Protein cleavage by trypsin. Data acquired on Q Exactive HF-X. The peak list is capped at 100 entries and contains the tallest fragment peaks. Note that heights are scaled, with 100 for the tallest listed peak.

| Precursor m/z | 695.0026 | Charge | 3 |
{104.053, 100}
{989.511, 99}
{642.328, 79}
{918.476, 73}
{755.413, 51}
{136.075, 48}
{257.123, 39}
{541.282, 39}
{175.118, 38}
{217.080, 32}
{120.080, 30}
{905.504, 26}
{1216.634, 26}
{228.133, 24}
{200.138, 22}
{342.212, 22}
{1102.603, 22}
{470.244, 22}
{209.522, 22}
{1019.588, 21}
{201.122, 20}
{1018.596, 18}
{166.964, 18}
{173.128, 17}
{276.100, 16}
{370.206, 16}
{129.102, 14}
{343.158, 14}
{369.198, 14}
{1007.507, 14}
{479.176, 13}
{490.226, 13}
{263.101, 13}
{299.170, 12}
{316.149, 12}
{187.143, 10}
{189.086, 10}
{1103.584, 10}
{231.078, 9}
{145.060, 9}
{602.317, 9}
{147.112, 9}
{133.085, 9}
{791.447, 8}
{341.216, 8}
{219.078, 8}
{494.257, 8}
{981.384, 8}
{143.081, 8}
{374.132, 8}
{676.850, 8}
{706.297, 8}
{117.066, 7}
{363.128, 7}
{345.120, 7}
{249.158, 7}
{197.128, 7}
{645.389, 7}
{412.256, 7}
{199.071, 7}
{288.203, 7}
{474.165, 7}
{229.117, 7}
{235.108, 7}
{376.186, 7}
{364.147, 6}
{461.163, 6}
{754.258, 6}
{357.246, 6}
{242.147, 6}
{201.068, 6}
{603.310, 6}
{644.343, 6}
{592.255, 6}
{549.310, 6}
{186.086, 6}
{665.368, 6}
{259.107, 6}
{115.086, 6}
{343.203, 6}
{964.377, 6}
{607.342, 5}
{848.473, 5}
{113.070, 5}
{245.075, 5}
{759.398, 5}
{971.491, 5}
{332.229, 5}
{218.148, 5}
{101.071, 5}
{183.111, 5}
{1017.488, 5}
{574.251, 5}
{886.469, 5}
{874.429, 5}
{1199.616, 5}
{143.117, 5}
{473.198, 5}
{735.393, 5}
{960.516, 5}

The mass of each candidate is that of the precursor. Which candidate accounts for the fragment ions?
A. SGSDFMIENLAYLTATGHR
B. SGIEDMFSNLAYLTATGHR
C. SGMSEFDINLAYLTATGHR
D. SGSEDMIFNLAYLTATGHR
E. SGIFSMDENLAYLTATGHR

SGMSEFDINLAYLTATGHR, listed as C. The matched b and y ions number 12 for A, 12 for B, 15 for C, 12 for D and 12 for E.

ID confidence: 99%
Peak labels:
immonium M 104.053
a2 117.066
immonium F 120.080
immonium Y 136.075
b2 145.060
y1 175.118
internal SE-CO 189.086
internal SE-H2O 199.071
internal IN-CO 200.138
internal MS-H2O 201.068
internal DI-CO 201.122
internal SE 217.080
internal MS 219.078
internal IN 228.133
internal DI 229.117
internal AY 235.108
internal FD 263.101
b3 276.100
internal NLA 299.170
internal INL 341.216
internal DIN 343.158
b4-H2O 345.120
b4 363.128
internal SEF 364.147
y3 369.198
internal FDI 376.186
internal INLA 412.256
y4 470.244
b5-H2O 474.165
internal SEFD 479.176
internal FDIN 490.226
y5 541.282
y6 642.328
y12²⁺ 665.368
y7 755.413
y8 918.476
b9-NH3 964.377
y9-H2O 971.491
b9 981.384
y9 989.511
y10 1102.603
y11-NH3 1199.616
y11 1216.634